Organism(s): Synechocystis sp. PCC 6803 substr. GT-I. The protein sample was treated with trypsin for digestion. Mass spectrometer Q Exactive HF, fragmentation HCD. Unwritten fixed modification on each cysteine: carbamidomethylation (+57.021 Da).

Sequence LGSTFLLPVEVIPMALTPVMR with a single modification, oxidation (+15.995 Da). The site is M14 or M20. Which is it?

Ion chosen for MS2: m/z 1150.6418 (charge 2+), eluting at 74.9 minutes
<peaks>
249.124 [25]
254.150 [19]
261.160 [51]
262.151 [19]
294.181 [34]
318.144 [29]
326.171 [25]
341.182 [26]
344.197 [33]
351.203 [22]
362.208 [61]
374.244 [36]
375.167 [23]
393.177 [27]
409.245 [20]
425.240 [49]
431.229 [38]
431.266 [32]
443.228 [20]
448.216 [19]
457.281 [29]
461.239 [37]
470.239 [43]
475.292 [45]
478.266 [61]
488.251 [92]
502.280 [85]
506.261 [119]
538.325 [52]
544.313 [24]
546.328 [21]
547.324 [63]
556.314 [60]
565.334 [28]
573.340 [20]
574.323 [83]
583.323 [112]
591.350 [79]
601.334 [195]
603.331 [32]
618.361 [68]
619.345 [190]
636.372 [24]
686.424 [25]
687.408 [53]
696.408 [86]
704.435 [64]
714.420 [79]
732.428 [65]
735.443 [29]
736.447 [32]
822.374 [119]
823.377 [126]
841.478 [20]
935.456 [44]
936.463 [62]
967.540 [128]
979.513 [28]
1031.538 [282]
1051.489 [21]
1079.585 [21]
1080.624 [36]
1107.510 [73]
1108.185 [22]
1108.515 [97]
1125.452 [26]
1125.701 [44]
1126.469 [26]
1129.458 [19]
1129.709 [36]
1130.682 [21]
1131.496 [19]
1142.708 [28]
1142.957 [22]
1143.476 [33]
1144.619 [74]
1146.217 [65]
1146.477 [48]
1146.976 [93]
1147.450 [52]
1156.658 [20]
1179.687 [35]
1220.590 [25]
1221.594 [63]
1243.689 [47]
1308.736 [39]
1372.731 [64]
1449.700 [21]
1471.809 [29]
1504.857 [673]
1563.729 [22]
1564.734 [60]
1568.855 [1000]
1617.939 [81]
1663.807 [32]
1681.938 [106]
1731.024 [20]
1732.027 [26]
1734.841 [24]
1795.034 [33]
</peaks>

The fragment evidence, y4 at 502.280 and y5 at 603.331, agrees with M14 but not with M20. site: M14 | peptide: LGSTFLLPVEVIPM[+15.9949]ALTPVMR.

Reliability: near certain, 99%
Assigned peaks:
502.280 → y4
603.331 → y5
1031.538 → y9
1144.619 → y10
1243.689 → y11
1372.731 → y12
1471.809 → y13
1568.855 → y14
1681.938 → y15
841.478 → y15^2
1795.034 → y16
506.261 → b5
619.345 → b6
732.428 → b7
1156.658 → b11
967.540 → y9-CH4SO
1080.624 → y10-CH4SO
1179.687 → y11-CH4SO
1308.736 → y12-CH4SO
1504.857 → y14-CH4SO
1617.939 → y15-CH4SO
1731.024 → y16-CH4SO
341.182 → b4-H2O
488.251 → b5-H2O
601.334 → b6-H2O
714.420 → b7-H2O
478.266 → a5
591.350 → a6
704.435 → a7
326.171 → int(PVE)
344.197 → int(TFL-H2O)
362.208 → int(TFL)
374.244 → int(FLL)
393.177 → int(GSTF)
425.240 → int(PVEV)
475.292 → int(TFLL)
538.325 → int(PVEVI)
1732.027 → y16-CH4SO 13C